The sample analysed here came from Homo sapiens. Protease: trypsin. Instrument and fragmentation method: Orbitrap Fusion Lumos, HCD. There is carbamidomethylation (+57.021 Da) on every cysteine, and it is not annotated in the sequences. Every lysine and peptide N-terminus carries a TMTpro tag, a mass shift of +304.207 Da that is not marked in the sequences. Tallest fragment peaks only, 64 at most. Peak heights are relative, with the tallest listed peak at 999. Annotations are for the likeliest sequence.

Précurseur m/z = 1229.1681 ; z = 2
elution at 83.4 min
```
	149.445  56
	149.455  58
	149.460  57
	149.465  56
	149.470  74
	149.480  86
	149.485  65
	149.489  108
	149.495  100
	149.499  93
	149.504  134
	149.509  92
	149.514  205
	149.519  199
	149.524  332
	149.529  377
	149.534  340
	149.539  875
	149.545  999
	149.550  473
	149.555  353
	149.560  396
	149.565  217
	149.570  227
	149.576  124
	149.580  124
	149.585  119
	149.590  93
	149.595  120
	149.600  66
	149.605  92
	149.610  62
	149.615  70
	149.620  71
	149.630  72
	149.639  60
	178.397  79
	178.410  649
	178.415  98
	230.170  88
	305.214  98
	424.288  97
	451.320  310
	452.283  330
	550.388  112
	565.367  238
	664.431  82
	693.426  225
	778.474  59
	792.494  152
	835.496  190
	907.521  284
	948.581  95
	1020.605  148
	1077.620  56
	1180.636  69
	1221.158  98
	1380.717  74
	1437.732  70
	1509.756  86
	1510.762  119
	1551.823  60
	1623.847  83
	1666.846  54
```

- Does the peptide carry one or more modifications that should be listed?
  None to report.

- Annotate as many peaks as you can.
  y(1): 451.320
y(2): 550.388
y(3): 664.431
y(4): 778.474
y(5): 835.496
y(6): 948.581
y(7): 1077.620
y(10): 1437.732
b(1): 452.283
b(2): 565.367
b(3): 693.426
b(4): 792.494
b(5): 907.521
b(6): 1020.605
b(7): 1180.636
b(9): 1380.717
b(10): 1509.756
a(1): 424.288
tag ion: 305.214
b(10) 13C: 1510.762

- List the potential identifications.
  FIQVDICAEELGNNVK, firm, 99%

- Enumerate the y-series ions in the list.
  y1, y2, y3, y4, y5, y6, y7 and y10.